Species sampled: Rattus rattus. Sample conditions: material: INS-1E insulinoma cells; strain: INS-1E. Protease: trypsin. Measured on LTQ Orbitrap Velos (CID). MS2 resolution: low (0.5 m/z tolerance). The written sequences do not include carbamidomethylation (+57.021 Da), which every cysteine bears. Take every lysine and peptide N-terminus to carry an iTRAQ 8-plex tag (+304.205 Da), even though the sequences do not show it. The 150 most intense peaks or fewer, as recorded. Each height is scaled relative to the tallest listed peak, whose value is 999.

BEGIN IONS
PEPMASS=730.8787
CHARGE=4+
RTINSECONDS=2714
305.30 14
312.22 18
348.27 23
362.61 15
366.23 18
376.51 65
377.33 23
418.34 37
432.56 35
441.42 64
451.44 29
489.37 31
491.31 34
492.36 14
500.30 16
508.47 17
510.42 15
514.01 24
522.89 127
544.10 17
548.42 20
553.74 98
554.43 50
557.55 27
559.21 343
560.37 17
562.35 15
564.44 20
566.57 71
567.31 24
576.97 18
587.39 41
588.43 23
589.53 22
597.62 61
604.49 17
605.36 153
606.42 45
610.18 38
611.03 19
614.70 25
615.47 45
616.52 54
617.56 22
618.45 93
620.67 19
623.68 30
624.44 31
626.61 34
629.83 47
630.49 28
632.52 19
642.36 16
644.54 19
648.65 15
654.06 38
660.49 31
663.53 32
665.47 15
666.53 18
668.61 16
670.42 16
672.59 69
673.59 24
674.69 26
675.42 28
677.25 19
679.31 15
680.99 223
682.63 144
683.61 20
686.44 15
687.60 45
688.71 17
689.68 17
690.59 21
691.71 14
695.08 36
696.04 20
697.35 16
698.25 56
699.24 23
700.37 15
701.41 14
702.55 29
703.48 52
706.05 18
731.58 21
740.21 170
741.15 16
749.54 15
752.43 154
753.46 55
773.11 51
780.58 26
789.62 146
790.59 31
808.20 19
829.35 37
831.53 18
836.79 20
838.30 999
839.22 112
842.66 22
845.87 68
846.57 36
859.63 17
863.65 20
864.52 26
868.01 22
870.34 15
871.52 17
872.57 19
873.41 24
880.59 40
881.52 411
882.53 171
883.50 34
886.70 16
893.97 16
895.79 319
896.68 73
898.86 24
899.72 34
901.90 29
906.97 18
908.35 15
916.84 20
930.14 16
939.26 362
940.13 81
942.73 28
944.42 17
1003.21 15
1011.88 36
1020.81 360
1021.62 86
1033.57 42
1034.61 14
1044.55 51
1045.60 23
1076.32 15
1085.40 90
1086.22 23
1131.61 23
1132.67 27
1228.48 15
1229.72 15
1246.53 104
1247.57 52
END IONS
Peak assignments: 682.63 [y10 2+], 740.21 [y11 2+ +D], 789.62 [y12 2+ +V], 838.30 [y13 2+ +P], 559.21 [y13 3+], 895.79 [y14 2+ +D], 939.26 [y15 2+ +S], 1020.81 [y16 2+ +Y], 680.99 [y16 3+], 1085.40 [y17 2+ +E], 491.31 [b2 +AD], 605.36 [b3 +N], 752.43 [b4 +F], 881.52 [b5 +E], 1044.55 [b6 +Y], 522.89 [b6 2+], 1131.61 [b7 +S], 1246.53 [b8 +D], 348.27 [a1], 553.74 [y7 2+ or y13-NH3 3+], 492.36 [b2 iso1], 606.42 [b3 iso1], 753.46 [b4 iso1], 882.53 [b5 iso1], 1045.60 [b6 iso1], 1247.57 [b8 iso1]
Leading candidate: ADNFEYSDPVDGSISKNQGLR
Est. probability: 0.99
Runners-up: none found
Elemental formula: C112[13C]14H198N34[15N]2O43; Share of listed intensity explained: 57%; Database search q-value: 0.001; Source protein: Phosphoglucomutase-1 (Pgm1, P38652); Location: 471-491; Order taken from the database: A1-D2, G12-R21